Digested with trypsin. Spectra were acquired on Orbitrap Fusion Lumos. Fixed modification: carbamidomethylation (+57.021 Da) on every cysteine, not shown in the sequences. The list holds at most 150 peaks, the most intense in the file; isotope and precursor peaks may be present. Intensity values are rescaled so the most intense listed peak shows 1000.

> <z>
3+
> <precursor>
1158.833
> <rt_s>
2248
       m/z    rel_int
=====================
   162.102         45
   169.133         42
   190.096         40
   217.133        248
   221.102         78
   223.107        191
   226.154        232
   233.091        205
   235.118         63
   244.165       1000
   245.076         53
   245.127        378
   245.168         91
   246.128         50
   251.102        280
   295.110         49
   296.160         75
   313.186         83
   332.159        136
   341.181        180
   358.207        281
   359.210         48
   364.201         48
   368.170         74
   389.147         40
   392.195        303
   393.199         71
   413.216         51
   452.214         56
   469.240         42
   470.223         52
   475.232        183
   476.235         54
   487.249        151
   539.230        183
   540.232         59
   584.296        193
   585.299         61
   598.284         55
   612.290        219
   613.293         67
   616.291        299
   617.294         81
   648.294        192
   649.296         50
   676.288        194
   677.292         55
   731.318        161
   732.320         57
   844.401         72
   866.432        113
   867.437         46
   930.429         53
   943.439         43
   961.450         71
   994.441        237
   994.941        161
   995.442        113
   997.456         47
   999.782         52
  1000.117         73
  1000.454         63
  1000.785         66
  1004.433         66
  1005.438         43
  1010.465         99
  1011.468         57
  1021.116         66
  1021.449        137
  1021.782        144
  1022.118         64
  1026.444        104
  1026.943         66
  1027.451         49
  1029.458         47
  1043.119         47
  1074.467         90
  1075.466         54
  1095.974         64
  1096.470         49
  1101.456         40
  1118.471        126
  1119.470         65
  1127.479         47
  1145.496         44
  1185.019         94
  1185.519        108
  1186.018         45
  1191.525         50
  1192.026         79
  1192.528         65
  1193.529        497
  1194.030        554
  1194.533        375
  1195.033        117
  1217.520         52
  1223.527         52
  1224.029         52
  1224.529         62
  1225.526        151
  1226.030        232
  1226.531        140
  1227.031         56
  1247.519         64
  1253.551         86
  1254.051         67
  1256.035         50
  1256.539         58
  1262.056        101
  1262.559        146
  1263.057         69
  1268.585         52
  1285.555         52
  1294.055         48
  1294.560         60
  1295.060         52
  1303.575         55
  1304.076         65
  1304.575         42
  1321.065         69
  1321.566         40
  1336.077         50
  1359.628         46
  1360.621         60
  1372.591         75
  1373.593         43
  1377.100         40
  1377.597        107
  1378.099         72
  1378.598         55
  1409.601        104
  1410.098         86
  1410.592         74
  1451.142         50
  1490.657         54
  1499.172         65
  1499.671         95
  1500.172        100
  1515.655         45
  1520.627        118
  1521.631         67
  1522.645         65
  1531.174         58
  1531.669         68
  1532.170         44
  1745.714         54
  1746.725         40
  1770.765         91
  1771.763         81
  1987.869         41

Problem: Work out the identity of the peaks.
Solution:
m/z 244.165: y2
m/z 358.207: y3
m/z 487.249: y4
m/z 616.291: y5
m/z 731.318: y6
m/z 844.401: y7
m/z 1004.433: y8
m/z 1118.471: y9
m/z 1247.519: y10
m/z 1520.627: y12
m/z 1026.444: y16²⁺
m/z 1127.479: y18²⁺
m/z 1225.526: y20²⁺
m/z 1294.055: y21²⁺
m/z 1075.466: y26³⁺
m/z 251.102: b2
m/z 1372.591: b22²⁺
m/z 226.154: y2-H2O
m/z 341.181: y3-NH3
m/z 469.240: y4-H2O
m/z 470.223: y4-NH3
m/z 598.284: y5-H2O
m/z 1101.456: y9-NH3
m/z 1987.869: y16-CH4SO
m/z 994.441: y16-CH4SO²⁺
m/z 1193.529: y20-CH4SO²⁺
m/z 1262.056: y21-CH4SO²⁺
m/z 1285.555: y21-NH3²⁺
m/z 233.091: b2-H2O
m/z 332.159: b3-H2O
m/z 961.450: b8-CH4SO
m/z 1359.628: b12-CH4SO
m/z 223.107: a2
m/z 389.147: internal-LDC
m/z 392.195: internal-PFF
m/z 539.230: internal-PFFM(ox)
m/z 676.288: internal-PFFM(ox)H
m/z 245.168: y2 isotope
m/z 359.210: y3 isotope
m/z 393.199: internal-PFF isotope
m/z 540.232: internal-PFFM(ox) isotope
m/z 617.294: y5 isotope
m/z 677.292: internal-PFFM(ox)H isotope
m/z 732.320: y6 isotope
m/z 994.941: y16-CH4SO²⁺ isotope
m/z 995.442: y16-CH4SO²⁺ 2nd isotope
m/z 1005.438: y8 isotope
m/z 1026.943: y16²⁺ isotope
m/z 1027.451: y16²⁺ 2nd isotope
m/z 1119.470: y9 isotope
m/z 1194.030: y20-CH4SO²⁺ isotope
m/z 1194.533: y20-CH4SO²⁺ 2nd isotope
m/z 1195.033: y20-CH4SO²⁺ 3rd isotope
m/z 1226.030: y20²⁺ isotope
m/z 1226.531: y20²⁺ 2nd isotope
m/z 1227.031: y20²⁺ 3rd isotope
m/z 1262.559: y21-CH4SO²⁺ isotope
m/z 1263.057: y21-CH4SO²⁺ 2nd isotope
m/z 1294.560: y21²⁺ isotope
m/z 1295.060: y21²⁺ 2nd isotope
m/z 1360.621: b12-CH4SO isotope
m/z 1521.631: y12 isotope
m/z 1522.645: y12 2nd isotope

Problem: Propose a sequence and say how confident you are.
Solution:
1. YSVPFFM(ox)HPVSDM(ox)RLDCLENCIDEENPK, 0.99